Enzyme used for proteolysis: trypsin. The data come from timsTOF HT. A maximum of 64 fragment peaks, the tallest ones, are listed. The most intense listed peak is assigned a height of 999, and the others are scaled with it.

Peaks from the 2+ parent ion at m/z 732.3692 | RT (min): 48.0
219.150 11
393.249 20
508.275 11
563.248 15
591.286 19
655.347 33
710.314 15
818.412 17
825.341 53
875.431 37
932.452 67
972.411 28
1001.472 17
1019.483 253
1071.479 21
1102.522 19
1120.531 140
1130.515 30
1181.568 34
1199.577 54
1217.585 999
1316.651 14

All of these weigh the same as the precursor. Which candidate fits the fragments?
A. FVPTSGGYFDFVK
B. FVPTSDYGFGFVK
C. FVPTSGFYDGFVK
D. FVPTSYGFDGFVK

Option A.

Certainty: 0.99
Fragment annotation: y3 at 393.249 | y4 at 508.275 | y5 at 655.347 | y6 at 818.412 | y7 at 875.431 | y8 at 932.452 | y9 at 1019.483 | y10 at 1120.531 | y11 at 1217.585 | y12 at 1316.651 | b10 at 1071.479 | y9-H2O at 1001.472 | y10-H2O at 1102.522 | y11-H2O at 1199.577 | a2 at 219.150 | int. PTSGGY at 563.248